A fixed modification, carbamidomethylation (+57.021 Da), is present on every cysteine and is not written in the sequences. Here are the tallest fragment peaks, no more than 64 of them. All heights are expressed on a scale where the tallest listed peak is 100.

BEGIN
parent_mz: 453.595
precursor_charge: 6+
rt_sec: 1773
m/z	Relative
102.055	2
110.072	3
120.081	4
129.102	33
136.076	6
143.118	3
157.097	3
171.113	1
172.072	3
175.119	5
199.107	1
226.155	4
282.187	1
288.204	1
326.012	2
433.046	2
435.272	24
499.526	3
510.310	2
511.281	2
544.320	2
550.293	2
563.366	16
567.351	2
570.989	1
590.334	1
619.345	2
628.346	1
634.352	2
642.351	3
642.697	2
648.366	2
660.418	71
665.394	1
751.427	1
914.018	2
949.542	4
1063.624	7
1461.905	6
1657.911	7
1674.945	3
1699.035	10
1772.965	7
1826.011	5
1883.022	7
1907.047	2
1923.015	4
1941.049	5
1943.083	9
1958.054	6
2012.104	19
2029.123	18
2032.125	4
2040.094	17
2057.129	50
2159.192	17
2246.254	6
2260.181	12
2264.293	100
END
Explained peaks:
175.119	y(1)
288.204	y(2)
435.272	y(3)
563.366	y(4)
282.187	y(4)++
660.418	y(5)
172.072	b(2)
1657.911	b(14)
2057.129	b(18)
1826.011	b(16)-NH3
2040.094	b(18)-NH3
2029.123	a(18)
129.102	internal-GV-CO
143.118	internal-GI-CO
157.097	internal-GV
171.113	internal-GI
226.155	internal-KP
102.055	imm(E)
120.081	imm(F)
136.076	imm(Y)
Suggested sequence: NGIKKPRSQRYESLKGVDPKFLR, 90%
Chemical formula: C121H202N38O33; Theoretical neutral mass: 2715.5297 Da; Intensity explained: 50%; Backbone bonds with an ion: 7 of 22

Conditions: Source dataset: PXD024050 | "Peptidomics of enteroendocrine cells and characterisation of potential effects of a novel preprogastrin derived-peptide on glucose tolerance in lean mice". The sample under study is from Mus musculus. Digestion protocol: none (no protease). Note that the instrument was Q Exactive.